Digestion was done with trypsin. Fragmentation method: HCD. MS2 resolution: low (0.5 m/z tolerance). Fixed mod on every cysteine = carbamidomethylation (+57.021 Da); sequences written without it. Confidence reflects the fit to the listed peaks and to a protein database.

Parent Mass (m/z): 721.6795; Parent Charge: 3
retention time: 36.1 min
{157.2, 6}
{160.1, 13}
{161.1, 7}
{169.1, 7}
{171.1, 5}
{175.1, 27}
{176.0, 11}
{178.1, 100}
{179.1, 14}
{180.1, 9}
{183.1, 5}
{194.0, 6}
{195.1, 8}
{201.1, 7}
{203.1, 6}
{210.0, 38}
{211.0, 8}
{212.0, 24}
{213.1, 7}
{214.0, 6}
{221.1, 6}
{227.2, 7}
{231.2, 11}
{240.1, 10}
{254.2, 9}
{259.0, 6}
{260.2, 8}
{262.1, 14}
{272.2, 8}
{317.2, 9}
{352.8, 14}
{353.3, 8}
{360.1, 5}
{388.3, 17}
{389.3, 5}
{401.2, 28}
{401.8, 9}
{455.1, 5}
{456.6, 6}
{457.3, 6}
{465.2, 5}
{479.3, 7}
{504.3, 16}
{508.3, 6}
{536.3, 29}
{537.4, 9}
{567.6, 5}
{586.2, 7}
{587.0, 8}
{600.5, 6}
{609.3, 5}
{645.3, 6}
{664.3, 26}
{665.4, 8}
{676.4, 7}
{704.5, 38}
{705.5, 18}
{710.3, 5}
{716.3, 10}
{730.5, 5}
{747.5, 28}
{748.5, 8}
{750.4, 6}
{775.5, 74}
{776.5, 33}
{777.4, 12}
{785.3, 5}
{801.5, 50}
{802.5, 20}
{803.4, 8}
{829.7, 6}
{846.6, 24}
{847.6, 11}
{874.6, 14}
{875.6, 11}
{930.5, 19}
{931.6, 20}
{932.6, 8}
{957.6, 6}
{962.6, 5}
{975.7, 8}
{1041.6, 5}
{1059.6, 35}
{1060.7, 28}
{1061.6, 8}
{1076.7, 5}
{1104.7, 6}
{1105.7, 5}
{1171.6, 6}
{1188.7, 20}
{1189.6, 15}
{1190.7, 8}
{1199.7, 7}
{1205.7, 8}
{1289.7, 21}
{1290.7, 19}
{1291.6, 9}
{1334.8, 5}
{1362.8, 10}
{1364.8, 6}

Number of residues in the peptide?
20 residues.

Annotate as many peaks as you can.
175.1 y1 +R, 504.3 y4 +TVE, 664.3 y5 +C, 801.5 y6 +H, 401.2 y6 2+, 930.5 y7 +E, 1059.6 y8 +E, 1188.7 y9 +E, 1289.7 y10 +T, 645.3 y10 2+, 730.5 y12 2+ +AV, 254.2 b2 +RP, 536.3 b6, 317.2 b7 2+ +P, 704.5 b8 +A, 352.8 b8 2+, 775.5 b9 +A, 388.3 b9 2+, 874.6 b10 +V, 975.7 b11 +T, 1104.7 b12 +E, 1362.8 b14 +EE, 750.4 b15 2+ +H, 157.2 y1-H2O, 1041.6 y8-H2O, 1171.6 y9-NH3, 676.4 a8, 747.5 a9, 537.4 b6 isotope, 665.4 y5 isotope, 705.5 b8 isotope, 776.5 b9 isotope, 802.5 y6 isotope, 1060.7 y8 isotope, 1189.6 y9 isotope, 1290.7 y10 isotope

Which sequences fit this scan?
{"RPGPGAPAAVTEEEHCTVER": "99%"}

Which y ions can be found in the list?
y1, y4, y5, y6, y7, y8, y9, y10 and y12.

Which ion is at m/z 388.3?
m/z 388.3 = b9 2+; the first 9 residues (RPGPGAPAA), charge 2+.